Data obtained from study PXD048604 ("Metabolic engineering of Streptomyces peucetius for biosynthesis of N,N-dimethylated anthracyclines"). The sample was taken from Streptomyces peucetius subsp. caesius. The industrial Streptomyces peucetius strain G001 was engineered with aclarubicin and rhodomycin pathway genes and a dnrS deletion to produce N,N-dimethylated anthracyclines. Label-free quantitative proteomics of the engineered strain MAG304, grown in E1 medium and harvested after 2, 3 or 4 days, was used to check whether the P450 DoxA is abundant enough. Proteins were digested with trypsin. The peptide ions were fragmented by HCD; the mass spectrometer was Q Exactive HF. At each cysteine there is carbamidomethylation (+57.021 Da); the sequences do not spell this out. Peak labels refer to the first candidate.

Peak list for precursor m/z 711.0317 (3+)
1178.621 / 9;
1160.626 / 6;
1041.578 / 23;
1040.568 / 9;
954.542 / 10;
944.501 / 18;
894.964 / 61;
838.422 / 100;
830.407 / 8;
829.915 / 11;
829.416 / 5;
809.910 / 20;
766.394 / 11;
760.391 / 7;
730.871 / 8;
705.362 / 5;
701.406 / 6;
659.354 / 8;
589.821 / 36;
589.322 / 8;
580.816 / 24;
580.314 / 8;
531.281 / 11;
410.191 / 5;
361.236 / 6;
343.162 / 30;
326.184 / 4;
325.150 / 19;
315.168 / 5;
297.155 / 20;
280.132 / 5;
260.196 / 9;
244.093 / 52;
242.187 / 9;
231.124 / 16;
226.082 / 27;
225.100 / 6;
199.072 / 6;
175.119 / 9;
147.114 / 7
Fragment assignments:
175.119 → y1
226.082 → b2-18
244.093 → b2
315.168 → a3
325.150 → b3-18
326.184 → y3-17
343.162 → b3
705.362 → precursor-17^3
730.871 → y13^2
760.391 → y7
766.394 → y14^2
809.910 → y15^2
829.915 → y16-17^2
838.422 → y16^2
894.964 → y17^2
944.501 → y18^2
Peptide matches:
* ENVIGSASAKREEQTSTPAR | 0.99
Modified residues: none; Formula: C86H147N29O34; Mass error: +3.2 ppm; Matched intensity: 60%; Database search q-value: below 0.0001; Measured neutral mass: 2130.073 Da; Stretches of unproven order: E1-N2, S8-E13, Q14-A19